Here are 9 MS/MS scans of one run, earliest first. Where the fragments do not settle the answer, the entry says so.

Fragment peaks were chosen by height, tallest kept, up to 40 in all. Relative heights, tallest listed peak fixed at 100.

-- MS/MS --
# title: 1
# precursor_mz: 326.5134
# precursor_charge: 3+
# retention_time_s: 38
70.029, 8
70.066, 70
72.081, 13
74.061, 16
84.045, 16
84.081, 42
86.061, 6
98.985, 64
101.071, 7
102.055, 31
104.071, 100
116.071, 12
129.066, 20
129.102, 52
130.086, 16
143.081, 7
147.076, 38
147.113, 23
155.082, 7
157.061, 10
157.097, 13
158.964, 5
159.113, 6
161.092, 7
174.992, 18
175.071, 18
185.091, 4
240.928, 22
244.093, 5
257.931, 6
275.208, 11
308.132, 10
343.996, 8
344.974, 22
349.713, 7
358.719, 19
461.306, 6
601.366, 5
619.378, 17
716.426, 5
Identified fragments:
y1 147.113
y1++ 74.061
y2 275.208
y4 461.306
y6 619.378
y7 716.426
y7++ 358.719
b2 175.071
y1-H2O 129.102
y1-NH3 130.086
y6-H2O 601.366
y7-H2O++ 349.713
b2-H2O 157.061
b3-H2O 244.093
a2 147.076
immonium P 70.066
immonium V 72.081
immonium K-NH3 84.081
Possible sequences:
* SSSPGTSVKK	high

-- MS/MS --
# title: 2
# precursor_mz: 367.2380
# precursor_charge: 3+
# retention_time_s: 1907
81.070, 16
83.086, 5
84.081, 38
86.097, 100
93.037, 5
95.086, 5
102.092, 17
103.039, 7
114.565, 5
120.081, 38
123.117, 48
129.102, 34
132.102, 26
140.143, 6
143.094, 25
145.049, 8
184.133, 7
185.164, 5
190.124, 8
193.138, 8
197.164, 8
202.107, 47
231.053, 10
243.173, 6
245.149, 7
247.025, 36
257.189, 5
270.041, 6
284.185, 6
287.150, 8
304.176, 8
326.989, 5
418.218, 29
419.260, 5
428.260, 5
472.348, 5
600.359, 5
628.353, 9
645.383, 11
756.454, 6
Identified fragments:
y1 132.102
y4 472.348
b2 304.176
b3 418.218
b5 628.353
b6 756.454
b7++ 428.260
b2-NH3 287.150
b7-H2O++ 419.260
a5 600.359
immonium K-NH3 84.081
immonium L/I 86.097
immonium F 120.081
Possible sequences:
* FRNPLKVLL	fairly high

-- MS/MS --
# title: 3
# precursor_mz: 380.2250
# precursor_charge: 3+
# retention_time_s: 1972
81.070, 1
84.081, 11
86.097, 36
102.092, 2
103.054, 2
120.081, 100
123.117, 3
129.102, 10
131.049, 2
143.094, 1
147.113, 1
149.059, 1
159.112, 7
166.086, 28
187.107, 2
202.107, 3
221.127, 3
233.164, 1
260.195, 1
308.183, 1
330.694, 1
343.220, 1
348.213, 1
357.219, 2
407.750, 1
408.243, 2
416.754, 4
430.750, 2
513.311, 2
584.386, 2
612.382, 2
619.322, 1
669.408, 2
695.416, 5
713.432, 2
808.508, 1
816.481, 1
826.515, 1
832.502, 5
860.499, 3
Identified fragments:
y1 166.086
b4 513.311
b5 612.382
b6 713.432
b6++ 357.219
b7 860.499
b7++ 430.750
b6-H2O 695.416
b6-H2O++ 348.213
a5 584.386
a7 832.502
immonium K-NH3 84.081
immonium L/I 86.097
immonium F 120.081
Possible sequences:
* KIRDVTFLF	fairly high

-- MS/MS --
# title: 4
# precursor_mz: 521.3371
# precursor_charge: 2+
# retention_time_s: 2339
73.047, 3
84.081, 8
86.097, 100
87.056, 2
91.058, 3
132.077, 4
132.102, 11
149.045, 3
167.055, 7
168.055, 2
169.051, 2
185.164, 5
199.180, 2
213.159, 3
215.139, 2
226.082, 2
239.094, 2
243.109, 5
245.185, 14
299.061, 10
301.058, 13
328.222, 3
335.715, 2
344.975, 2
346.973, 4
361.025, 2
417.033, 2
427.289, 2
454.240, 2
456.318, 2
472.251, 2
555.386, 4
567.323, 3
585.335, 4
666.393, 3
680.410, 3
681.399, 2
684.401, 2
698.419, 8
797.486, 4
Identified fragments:
y1 132.102
y2 245.185
b2 243.109
b4 472.251
b5 585.335
b6 698.419
b7 797.486
b2-NH3 226.082
b4-H2O 454.240
b5-H2O 567.323
b6-H2O 680.410
b6-NH3 681.399
a1 87.056
LV-CO internal 185.164
LV internal 213.159
TI internal 215.139
TIL internal 328.222
TILV internal 427.289
KTIL internal 456.318
immonium K-NH3 84.081
immonium L/I 86.097
Possible sequences:
* NQKTILVLL	high

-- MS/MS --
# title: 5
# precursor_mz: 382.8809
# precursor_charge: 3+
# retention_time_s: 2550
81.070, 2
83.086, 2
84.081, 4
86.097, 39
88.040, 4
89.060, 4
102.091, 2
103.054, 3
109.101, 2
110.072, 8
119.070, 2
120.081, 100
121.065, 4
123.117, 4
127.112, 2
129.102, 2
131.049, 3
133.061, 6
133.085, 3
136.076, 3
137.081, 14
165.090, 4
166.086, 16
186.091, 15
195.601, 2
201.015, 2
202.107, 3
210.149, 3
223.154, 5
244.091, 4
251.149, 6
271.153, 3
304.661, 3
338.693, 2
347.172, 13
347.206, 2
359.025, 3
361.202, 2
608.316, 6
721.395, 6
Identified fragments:
y1 166.086
y5++ 338.693
b2 244.091
b5 608.316
b5++ 304.661
b6 721.395
b6++ 361.202
a1 88.040
HL-CO internal 223.154
HL internal 251.149
immonium K-NH3 84.081
immonium L/I 86.097
immonium H 110.072
immonium F 120.081
Possible sequences:
* DQKVHLIFF	medium

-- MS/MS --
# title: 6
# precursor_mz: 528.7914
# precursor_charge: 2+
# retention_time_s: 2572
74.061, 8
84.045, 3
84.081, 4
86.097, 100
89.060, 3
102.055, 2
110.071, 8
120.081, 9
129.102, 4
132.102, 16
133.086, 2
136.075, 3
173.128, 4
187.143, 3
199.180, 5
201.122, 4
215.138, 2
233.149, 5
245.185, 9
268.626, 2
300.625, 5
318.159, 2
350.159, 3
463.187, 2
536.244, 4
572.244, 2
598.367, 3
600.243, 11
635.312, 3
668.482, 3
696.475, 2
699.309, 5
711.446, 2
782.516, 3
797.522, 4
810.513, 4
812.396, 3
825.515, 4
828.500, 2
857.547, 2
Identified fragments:
y1 132.102
y2 245.185
b4 463.187
b5 600.243
b5++ 300.625
b6 699.309
b6++ 350.159
b7 812.396
b5-CH4SO 536.244
b6-CH4SO 635.312
a5 572.244
immonium L/I 86.097
immonium H 110.071
Possible sequences:
* M(ox)SDLHVLLL	medium

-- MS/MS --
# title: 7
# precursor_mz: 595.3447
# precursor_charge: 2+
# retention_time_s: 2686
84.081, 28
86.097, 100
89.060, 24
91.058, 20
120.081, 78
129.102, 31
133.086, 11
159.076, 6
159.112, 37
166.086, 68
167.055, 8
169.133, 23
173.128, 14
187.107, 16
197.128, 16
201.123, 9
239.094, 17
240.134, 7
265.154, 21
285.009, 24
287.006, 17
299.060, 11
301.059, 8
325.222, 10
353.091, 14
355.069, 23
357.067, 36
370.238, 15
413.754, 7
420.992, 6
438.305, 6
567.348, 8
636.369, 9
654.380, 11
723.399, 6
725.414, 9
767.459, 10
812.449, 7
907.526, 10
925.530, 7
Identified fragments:
y1 166.086
y2 265.154
b2 197.128
b3 325.222
b4 438.305
b5 567.348
b6 654.380
b7 767.459
b9 925.530
b6-H2O 636.369
b9-H2O 907.526
a2 169.133
AS internal 159.076
SV-CO internal 159.112
SI-CO internal 173.128
SV internal 187.107
SI internal 201.123
immonium K-NH3 84.081
immonium L/I 86.097
immonium F 120.081
Possible sequences:
* PVKLESIASVF	high

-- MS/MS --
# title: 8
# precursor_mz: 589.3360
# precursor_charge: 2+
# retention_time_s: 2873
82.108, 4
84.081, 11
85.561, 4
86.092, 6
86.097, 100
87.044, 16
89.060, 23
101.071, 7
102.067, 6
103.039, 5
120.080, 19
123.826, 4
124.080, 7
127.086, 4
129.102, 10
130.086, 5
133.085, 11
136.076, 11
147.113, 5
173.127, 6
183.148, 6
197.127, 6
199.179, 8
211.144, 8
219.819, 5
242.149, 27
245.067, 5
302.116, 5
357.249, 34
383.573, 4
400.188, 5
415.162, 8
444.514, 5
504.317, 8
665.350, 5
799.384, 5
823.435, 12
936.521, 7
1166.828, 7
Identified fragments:
y1 147.113
y3 357.249
y7 823.435
y8 936.521
b2 242.149
y1-H2O 129.102
y1-NH3 130.086
LP-CO internal 183.148
LP internal 211.144
immonium K-NH3 84.081
immonium L/I 86.097
immonium Q 101.071
immonium Y 136.076
Possible sequences:
* LQLMATYLPK	medium

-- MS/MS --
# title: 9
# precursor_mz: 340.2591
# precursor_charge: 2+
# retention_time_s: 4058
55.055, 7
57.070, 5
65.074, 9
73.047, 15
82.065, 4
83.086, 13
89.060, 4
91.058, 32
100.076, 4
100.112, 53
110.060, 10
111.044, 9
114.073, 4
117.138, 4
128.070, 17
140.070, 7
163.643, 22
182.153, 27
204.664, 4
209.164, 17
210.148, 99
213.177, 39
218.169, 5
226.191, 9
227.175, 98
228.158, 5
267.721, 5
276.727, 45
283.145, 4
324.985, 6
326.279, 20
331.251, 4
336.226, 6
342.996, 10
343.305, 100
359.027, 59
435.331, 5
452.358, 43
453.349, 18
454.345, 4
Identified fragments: -
Possible sequences: no confident match

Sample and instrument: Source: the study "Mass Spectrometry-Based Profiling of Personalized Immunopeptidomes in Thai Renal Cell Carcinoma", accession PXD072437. Derived from Homo sapiens. Experimental condition: material: kidney tumour tissue; clinical group: renal cell carcinoma; extract: HLA class I immunopeptides (W6/32 immunoprecipitation); fraction: 8. Digestion: none; peptides measured without protease treatment. Data acquired on Q Exactive HF.